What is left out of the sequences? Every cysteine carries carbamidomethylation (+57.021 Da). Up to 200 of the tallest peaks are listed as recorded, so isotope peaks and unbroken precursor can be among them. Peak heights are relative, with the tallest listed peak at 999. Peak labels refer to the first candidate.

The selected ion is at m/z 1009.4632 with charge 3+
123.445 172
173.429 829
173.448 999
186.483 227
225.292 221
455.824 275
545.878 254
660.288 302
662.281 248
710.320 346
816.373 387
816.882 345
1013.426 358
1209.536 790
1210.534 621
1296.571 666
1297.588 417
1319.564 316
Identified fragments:
| m/z | ion |
|---|---|
| 660.288 | b13²⁺ |
| 710.320 | y7 |
| 816.373 | b16²⁺ |
| 816.882 | b16²⁺ 13C |
| 1013.426 | y10 |
| 1209.536 | y12 |
| 1210.534 | y12 13C |
| 1296.571 | y13 |
| 1319.564 | b13 |
Leading candidate: VSSEEEKEGADTGVNVVSPVTDSSAASSCK (tentative)

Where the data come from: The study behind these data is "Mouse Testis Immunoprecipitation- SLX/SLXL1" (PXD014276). The sample comes from Mus musculus. The sample: material: testis lysate; treatment: SLX/SLXL1 antibody immunoprecipitation. Digestion enzyme: trypsin. Ions fragmented via HCD.